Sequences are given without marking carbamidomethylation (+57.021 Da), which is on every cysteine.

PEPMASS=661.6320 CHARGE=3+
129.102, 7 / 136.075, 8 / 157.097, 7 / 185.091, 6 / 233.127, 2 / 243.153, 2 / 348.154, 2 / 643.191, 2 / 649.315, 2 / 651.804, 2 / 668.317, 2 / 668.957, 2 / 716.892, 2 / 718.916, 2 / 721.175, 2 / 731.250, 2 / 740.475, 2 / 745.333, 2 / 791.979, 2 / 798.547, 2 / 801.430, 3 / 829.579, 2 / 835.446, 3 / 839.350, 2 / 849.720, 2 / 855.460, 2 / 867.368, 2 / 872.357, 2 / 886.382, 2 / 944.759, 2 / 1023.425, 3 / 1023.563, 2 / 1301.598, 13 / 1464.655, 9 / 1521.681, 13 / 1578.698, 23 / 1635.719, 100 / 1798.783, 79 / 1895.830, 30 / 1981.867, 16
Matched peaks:
mz,ion
1301.598,y14
1464.655,y15 +Y
1521.681,y16 +G
1578.698,y17 +G
1635.719,y18 +G
1798.783,y19 +Y
1895.830,y20 +P
185.091,b2 +SP
348.154,b3 +Y
157.097,a2
136.075,imm Y
Peptide: SPYGGGYGSGGGSGGYGSRRF
Reliability: 0.90
Chemical formula: C85H119N27O29
Error: +3.8 ppm
Matched intensity: 78%
Protein: Heterogeneous nuclear ribonucleoprotein A3 (HNRNPA3, P51991)
Protein positions: 358-378
Measured neutral mass: 1981.874 Da
Order taken from the database: G8-F21

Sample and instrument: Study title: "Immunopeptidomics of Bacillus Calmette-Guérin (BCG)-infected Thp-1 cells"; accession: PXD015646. Sample conditions: organism: Homo sapiens infected with Mycobacterium bovis BCG; strain: THP-1; material: macrophage-like cells (PMA-differentiated); treatment: infection with BCG-GFP; extract: HLA class I-bound peptides (W6/32 immunoprecipitation); fraction: pooled odd HPLC fractions. Peptides analyzed as is, no protease digest. Instrument: Orbitrap Fusion Lumos.